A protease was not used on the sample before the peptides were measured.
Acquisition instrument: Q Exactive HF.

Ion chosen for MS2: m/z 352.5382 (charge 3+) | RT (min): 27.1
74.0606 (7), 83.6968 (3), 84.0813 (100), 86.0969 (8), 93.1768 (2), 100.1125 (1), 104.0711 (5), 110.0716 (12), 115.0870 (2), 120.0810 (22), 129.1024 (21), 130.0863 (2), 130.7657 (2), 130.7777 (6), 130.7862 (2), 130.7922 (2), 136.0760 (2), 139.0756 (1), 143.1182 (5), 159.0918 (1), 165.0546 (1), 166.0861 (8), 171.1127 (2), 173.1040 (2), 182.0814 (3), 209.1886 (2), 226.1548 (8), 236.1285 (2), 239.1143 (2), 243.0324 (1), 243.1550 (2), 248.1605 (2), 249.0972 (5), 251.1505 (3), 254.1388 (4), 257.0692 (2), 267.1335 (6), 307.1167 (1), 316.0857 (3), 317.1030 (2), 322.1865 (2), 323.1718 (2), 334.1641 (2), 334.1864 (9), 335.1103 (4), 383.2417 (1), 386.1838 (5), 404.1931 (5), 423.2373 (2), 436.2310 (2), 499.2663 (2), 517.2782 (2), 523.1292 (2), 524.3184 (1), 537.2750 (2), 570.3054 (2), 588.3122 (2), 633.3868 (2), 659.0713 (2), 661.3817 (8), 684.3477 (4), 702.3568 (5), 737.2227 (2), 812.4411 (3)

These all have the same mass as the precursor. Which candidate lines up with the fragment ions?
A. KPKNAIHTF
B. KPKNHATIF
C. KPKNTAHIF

A, namely KPKNAIHTF.

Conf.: confident, 99%
Matched peaks: 166.0861 y1, 267.1335 y2, 404.1931 y3, 517.2782 y4, 588.3122 y5, 702.3568 y6, 226.1548 b2, 386.1838 y3-H2O, 499.2663 y4-H2O, 570.3054 y5-H2O, 684.3477 y6-H2O, 812.4411 y7-H2O, 322.1865 int AIH, 423.2373 int AIHT, 436.2310 int NAIH, 524.3184 int PKNAI, 661.3817 int PKNAIH, 74.0606 imm(T), 84.0813 imm(K-NH3), 86.0969 imm(L/I), 110.0716 imm(H), 120.0810 imm(F)